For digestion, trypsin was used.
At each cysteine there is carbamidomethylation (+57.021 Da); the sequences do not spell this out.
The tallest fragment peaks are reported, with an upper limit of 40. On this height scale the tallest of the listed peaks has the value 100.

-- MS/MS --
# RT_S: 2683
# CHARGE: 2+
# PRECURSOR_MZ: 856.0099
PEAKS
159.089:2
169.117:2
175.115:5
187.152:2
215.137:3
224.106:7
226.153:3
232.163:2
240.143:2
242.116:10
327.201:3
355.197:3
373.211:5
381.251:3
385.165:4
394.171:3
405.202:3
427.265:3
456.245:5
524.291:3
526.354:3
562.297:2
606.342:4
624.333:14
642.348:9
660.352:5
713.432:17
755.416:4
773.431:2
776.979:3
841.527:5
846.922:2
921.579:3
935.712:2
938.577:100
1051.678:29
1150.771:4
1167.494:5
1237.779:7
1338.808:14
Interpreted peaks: y1 (175.115), y7 (713.432), y8 (841.527), y9 (938.577), y10 (1051.678), y10++ (526.354), y11 (1150.771), y12 (1237.779), y13 (1338.808), y15++ (776.979), b4 (373.211), b7 (660.352), b8 (773.431), y9-NH3 (921.579), b3-H2O (242.116), b4-H2O (355.197), b5-H2O (456.245), b7-H2O (642.348), b8-H2O (755.416), int. TI (215.137), int. PK (226.153), int. PALV (381.251)
What it could be:
#1 GTTITSVLPKPALVASR (confidence 99%)
Elemental formula: C76H135N21O23
Precursor error: +0.7 ppm
Matched intensity: 79%
Backbone bonds with an ion: 9 of 16
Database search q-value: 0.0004